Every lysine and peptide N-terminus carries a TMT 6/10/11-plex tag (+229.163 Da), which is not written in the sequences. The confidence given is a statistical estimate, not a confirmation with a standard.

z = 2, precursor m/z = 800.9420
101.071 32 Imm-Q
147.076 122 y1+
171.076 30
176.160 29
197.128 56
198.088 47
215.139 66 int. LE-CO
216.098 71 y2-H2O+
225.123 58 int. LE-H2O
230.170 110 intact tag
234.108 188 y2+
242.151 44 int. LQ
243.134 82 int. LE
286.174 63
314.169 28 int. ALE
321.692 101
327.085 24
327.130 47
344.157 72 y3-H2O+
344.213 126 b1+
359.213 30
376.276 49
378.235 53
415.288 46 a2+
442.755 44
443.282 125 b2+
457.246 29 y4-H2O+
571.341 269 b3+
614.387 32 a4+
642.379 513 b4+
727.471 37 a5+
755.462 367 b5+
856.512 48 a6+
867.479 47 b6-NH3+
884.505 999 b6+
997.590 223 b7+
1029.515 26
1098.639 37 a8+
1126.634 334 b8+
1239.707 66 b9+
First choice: NVQALEIELQSQ (prob. 99%)
Modified residues: only the fixed ones
Explained intensity: 87%
Bond coverage: 11 of 11
Taxon: Homo sapiens
Neutral mass: 1599.869 Da

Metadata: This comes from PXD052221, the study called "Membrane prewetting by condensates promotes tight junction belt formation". Sample from Canis lupus familiaris. The sample: strain: MDCK-II. Digested with trypsin. Acquisition instrument: Orbitrap Fusion Lumos.